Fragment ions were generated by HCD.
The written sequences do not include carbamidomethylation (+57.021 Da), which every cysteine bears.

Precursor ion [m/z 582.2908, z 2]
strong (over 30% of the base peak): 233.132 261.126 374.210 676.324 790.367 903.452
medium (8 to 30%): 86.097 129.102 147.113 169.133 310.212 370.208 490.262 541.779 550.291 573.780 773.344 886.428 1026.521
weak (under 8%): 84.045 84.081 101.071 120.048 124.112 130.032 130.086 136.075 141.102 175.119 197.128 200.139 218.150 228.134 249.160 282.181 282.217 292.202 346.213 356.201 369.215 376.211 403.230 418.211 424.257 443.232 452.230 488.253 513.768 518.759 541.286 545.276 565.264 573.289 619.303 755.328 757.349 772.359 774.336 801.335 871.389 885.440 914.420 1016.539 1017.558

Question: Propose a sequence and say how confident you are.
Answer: M[Oxidation]LINGESGQAK
Conf.: almost certain

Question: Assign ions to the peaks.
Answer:
  84.05 E-H2O immonium
  84.08 K-NH3 immonium
  86.10 L/I immonium
  101.07 Q immonium
  120.05 a1
  129.10 y1-H2O
  130.09 y1-NH3
  147.11 y1
  197.13 b2-CH4SO
  200.14 y2-H2O
  218.15 y2
  228.13 IN internal
  233.13 a2
  261.13 b2
  310.21 b3-CH4SO
  356.20 b3-H2O
  374.21 b3
  403.23 y4
  424.26 b4-CH4SO
  452.23 y9++
  488.25 b4
  490.26 y5
  545.28 b5
  550.29 parent-CH4SO++
  573.29 parent-H2O++
  573.78 parent-NH3++
  619.30 y6
  676.32 y7
  772.36 y8-H2O
  773.34 y8-NH3
  790.37 y8
  885.44 y9-H2O
  886.43 y9-NH3
  903.45 y9
  1016.54 y10

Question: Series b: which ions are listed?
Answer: b2, b3, b4 and b5.

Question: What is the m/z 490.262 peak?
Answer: For m/z 490.262, the assignment is y5: the last 5 residues (SGQAK), charge 1+.

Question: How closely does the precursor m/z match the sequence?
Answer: That is an error of +1.6 ppm, since the calculated m/z is 582.2899.

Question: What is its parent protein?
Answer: cGMP-specific 3',5'-cyclic phosphodiesterase (PDE5A, O76074), residues 863 to 873.